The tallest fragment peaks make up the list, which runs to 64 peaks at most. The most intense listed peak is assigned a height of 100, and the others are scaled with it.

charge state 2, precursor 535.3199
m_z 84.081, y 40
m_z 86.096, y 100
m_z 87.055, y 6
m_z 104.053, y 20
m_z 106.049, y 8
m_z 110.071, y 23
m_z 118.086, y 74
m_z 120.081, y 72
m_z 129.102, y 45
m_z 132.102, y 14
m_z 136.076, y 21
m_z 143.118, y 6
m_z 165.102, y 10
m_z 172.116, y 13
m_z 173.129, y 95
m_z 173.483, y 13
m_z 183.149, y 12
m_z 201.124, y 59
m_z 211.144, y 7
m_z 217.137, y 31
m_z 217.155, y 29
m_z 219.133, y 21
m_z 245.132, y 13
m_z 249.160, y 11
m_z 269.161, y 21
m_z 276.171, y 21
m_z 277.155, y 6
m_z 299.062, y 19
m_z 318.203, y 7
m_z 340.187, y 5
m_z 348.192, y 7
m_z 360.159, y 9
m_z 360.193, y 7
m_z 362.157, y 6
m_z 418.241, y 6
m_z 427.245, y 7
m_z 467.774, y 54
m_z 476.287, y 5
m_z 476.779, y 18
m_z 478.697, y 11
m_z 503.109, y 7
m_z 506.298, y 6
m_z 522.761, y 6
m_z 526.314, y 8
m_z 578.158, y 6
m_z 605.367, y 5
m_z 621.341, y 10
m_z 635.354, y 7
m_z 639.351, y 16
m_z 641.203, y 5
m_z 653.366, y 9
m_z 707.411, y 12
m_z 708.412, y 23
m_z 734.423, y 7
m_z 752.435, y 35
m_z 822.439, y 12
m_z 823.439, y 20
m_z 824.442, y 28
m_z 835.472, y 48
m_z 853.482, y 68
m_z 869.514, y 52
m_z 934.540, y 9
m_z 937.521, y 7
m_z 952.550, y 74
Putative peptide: SLFKYITVV
Reliability: very strong, 99%
Chemical formula: C53H84N10O13
Error: +3.1 ppm
Matched intensity: 67%
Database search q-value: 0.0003
Protein: Inositol hexakisphosphate and diphosphoinositol-pentakisphosphate kinase 2 (PPIP5K2, O43314)
Protein's organism: Homo sapiens
Precursor neutral mass: 1068.625 Da
Order not shown by the fragments: S1-L2
Labelled peaks:
- 118.086: y1 +V
- 217.155: y2 +V
- 318.203: y3 +T
- 869.514: y7
- 201.124: b2 +SL
- 348.192: b3 +F
- 476.287: b4 +K
- 639.351: b5 +Y
- 752.435: b6 +I
- 853.482: b7 +T
- 427.245: b7²⁺
- 952.550: b8 +V
- 476.779: b8²⁺
- 621.341: b5-H2O
- 734.423: b6-H2O
- 835.472: b7-H2O
- 418.241: b7-H2O²⁺
- 934.540: b8-H2O
- 467.774: b8-H2O²⁺
- 173.129: a2
- 526.314: prec-H2O²⁺
- 249.160: YI-CO internal
- 276.171: FK internal
- 277.155: YI internal
- 506.298: KYIT internal
- 84.081: K-NH3 immonium
- 86.096: L/I immonium
- 120.081: F immonium
- 136.076: Y immonium

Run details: Sampled organism(s): Homo sapiens. Sample details: run type: fraction series; strain: SK-N-MC expressing HLA-A*02:01; material: cells; health: Ewing sarcoma; treatment: interferon gamma; dose: 100 IU/mL; time: 24 h; extract: HLA class I peptides (bb7.2 immunoprecipitation); fraction: 4. The peptides were analyzed without enzymatic digestion. These are HCD spectra acquired on Orbitrap Fusion.